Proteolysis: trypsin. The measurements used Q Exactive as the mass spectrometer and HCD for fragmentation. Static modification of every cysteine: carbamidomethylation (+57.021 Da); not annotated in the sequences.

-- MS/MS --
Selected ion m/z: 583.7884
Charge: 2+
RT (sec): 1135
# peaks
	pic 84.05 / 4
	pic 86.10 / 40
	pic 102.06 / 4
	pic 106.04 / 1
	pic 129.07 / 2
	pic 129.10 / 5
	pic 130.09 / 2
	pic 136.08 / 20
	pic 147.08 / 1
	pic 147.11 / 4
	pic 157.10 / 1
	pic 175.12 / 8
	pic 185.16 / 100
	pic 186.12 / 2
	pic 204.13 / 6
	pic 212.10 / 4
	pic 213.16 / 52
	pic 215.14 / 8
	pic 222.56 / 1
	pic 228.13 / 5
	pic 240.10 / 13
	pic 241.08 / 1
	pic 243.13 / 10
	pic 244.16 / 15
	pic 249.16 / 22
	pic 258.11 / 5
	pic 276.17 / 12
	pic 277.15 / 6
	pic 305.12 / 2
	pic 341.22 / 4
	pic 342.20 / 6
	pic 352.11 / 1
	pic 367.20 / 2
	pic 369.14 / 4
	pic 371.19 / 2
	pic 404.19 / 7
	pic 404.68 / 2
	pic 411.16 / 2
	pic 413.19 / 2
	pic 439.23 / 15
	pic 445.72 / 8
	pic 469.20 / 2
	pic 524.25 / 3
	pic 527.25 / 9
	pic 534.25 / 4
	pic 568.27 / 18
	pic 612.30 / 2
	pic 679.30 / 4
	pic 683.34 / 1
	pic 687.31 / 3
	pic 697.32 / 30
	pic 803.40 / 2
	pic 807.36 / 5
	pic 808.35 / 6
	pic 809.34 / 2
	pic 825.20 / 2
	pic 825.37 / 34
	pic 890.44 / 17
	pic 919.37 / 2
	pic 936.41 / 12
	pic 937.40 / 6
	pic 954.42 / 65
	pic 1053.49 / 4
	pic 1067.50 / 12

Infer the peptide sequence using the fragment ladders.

Converting the precursor at m/z 583.7884 (2+) to neutral mass gives 1165.562 Da.

With water plus a proton (19.018) as the starting point, the y ladder from the C-terminus reads:
y1 175.12: +156.10 = R
y2 276.17: +101.05 = T
y3 439.23: +163.06 = Y
y4 568.27: +129.04 = E
y5 697.32: +129.05 = E
y6 825.37: +128.05 = Q
y7 954.42: +129.05 = E
y8 1067.50: +113.08 = L/I
From the last y ion up to MH+: 99.07 = V

Start at 1.007 (a proton) and follow the b series from the N-terminus:
b2 213.16: +212.15 = a gap (could be L/I + V, in either order)
b3 342.20: +129.04 = E

Assigned peptide VLEQEEYTR, theoretical mass 1165.562 Da. The steps do not tell L from I, so the letters chosen there are not shown by the ladders.

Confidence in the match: 99%
What each peak is:
ion	m/z
y1	175.12
y2	276.17
y3	439.23
y4	568.27
y5	697.32
y6	825.37
y6^2+	413.19
y7	954.42
y8	1067.50
y8^2+	534.25
b2	213.16
b3	342.20
y5-H2O	679.30
y6-H2O	807.36
y6-NH3	808.35
y6-H2O^2+	404.19
y7-H2O	936.41
y7-NH3	937.40
y7-NH3^2+	469.20
a2	185.16
int. LE-CO	215.14
int. EQ-H2O	240.10
int. LE	243.13
int. EQ	258.11
int. LEQ	371.19
imm(E-H2O)	84.05
imm(L/I)	86.10
imm(E)	102.06
imm(Y)	136.08